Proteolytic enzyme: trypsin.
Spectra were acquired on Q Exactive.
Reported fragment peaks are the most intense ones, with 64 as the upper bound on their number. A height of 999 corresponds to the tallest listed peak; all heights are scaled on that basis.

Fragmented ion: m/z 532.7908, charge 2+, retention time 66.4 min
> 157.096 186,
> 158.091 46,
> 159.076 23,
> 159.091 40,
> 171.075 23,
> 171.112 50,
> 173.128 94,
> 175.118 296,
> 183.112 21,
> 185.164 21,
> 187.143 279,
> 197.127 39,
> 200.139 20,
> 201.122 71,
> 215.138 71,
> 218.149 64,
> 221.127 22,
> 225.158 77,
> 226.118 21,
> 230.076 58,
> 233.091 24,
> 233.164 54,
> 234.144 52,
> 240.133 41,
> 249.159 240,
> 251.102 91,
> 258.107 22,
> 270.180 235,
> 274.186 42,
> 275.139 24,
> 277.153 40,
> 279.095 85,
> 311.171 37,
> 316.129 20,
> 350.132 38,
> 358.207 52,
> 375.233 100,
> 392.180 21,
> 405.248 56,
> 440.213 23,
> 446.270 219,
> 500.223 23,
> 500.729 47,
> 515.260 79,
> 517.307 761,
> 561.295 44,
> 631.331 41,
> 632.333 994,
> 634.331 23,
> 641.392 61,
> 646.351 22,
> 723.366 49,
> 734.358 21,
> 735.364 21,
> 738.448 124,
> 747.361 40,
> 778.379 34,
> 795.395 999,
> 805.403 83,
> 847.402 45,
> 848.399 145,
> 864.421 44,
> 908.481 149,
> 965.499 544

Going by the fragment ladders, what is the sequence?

The precursor m/z of 532.7908 at charge 2+ translates to a neutral mass of 1063.567 Da.

y series from the C-terminal end, starting value H2O + H+ (19.018):
y1 175.118: +156.100 = R
y2 274.186: +99.068 = V
y3 375.233: +101.047 = T
y4 446.270: +71.037 = A
y5 517.307: +71.037 = A
y6 632.333: +115.026 = D
y7 795.395: +163.062 = Y
y8 908.481: +113.086 = L/I
y9 965.499: +57.018 = G
MH+ exceeds the last y ion by 99.08, corresponding to V

b-ion series, N-terminus onward, starting at 1.007 (a proton):
b? 157.096: +156.089 = possibly R, or G + V
b? 270.180: +113.084 = L/I

The matching sequence is VGLYDAATVR, which has a calculated mass of 1063.566 Da. Caveat: nothing in these steps tells L from I.

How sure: 0.99
Assignments: 157.096 [b2], 158.091 [y1-NH3], 171.112 [internal-GL], 173.128 [internal-TV-CO], 175.118 [y1], 183.112 [internal-TV-H2O], 201.122 [internal-TV], 249.159 [internal-LY-CO], 251.102 [internal-YD-CO], 258.107 [internal-DAA], 270.180 [b3], 274.186 [y2], 277.153 [internal-LY], 279.095 [internal-YD], 350.132 [internal-YDA], 358.207 [y3-NH3], 375.233 [y3], 392.180 [internal-LYD], 446.270 [y4], 517.307 [y5], 632.333 [y6], 795.395 [y7], 908.481 [y8], 965.499 [y9]